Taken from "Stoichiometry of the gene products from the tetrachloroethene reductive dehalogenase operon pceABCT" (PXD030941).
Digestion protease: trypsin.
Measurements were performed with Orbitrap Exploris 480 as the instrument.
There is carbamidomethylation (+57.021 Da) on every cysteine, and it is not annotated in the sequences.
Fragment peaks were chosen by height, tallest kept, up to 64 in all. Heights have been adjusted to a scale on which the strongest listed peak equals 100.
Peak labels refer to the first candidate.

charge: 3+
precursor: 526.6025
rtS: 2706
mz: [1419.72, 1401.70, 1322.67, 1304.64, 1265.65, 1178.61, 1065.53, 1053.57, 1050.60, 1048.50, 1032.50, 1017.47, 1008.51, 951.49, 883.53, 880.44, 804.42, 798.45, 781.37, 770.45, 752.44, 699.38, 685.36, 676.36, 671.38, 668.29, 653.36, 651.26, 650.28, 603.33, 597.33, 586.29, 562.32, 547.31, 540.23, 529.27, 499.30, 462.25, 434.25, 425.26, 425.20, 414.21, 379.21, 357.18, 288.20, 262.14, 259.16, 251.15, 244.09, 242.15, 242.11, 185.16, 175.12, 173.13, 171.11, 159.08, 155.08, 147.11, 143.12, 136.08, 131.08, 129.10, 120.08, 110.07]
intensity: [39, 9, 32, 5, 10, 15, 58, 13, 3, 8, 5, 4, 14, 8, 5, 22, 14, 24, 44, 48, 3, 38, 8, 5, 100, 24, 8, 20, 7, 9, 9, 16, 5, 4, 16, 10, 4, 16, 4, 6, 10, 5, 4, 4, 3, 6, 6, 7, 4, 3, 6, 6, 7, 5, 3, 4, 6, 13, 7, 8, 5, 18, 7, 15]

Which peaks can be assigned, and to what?
- imm(H), 110.07
- imm(F), 120.08
- a2, 131.08
- b2, 159.08
- y1, 175.12
- internal-SPG, 242.11
- y2, 288.20
- y3, 425.26
- y4, 562.32
- y5, 676.36
- y7, 804.42
- y8, 951.49
- y9, 1008.51
- y10-NH3, 1048.50
- y10, 1065.53
- y11, 1178.61
- y12, 1265.65
- y13, 1322.67
- y14-H2O, 1401.70
- y14, 1419.72

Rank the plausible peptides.
ASPGSIGGFGANHHLR
Probability: 0.99

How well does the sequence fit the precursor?
Calc. m/z 526.6026, error -0.1 ppm.

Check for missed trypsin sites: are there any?
Count: 0.